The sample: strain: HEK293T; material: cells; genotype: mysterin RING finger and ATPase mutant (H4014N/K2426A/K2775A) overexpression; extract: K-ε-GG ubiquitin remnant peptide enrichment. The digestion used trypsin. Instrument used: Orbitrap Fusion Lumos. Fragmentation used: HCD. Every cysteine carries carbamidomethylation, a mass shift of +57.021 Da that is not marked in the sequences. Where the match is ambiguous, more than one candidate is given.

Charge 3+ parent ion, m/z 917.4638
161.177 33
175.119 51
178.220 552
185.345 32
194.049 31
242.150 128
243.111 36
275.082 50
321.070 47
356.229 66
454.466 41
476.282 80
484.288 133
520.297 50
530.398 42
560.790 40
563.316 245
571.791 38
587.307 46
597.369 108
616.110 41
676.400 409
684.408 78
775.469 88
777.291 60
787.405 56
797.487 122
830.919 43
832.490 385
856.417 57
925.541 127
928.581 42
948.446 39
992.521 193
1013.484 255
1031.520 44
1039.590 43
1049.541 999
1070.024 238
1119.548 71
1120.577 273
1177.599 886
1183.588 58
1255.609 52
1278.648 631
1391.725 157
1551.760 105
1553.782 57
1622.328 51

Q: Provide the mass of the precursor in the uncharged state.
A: 2749.370 Da, obtained as 3 × (m/z − 1.00728).

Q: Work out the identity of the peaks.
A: 175.119 [y1 +R] | 476.282 [y4 +STL] | 563.316 [y5 +S] | 676.400 [y6 +L] | 775.469 [y7 +V] | 832.490 [y8 +G] | 992.521 [y9 +C] | 1049.541 [y10 +G] | 1120.577 [y11 +A] | 560.790 [y11^2] | 1177.599 [y12 +G] | 1278.648 [y13 +T] | 1391.725 [y14 +L] | 1551.760 [y15 +C] | 242.150 [b2 +IQ] | 484.288 [b3 +K[+114.0429]] | 597.369 [b4 +L] | 684.408 [b5 +S] | 797.487 [b6 +L] | 925.541 [b7 +Q] | 1039.590 [b8 +N] | 520.297 [b8^2] | 243.111 [internal-QN] | 275.082 [internal-NC] | 321.070 [internal-CC] | 356.229 [internal-K[+114.0429]L]

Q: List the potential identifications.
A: IQK[+114.0429]LSLQNCCLTGAGCGVLSSTLR
ID confidence: 0.99

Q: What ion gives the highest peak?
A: The identity of the m/z 1049.541 peak is y10: the last 10 residues (GCGVLSSTLR), charge 1+.

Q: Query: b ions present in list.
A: b2, b3, b4, b5, b6, b7 and b8.

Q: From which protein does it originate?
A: Ribonuclease inhibitor (RNH1, P13489), residues 87 to 110.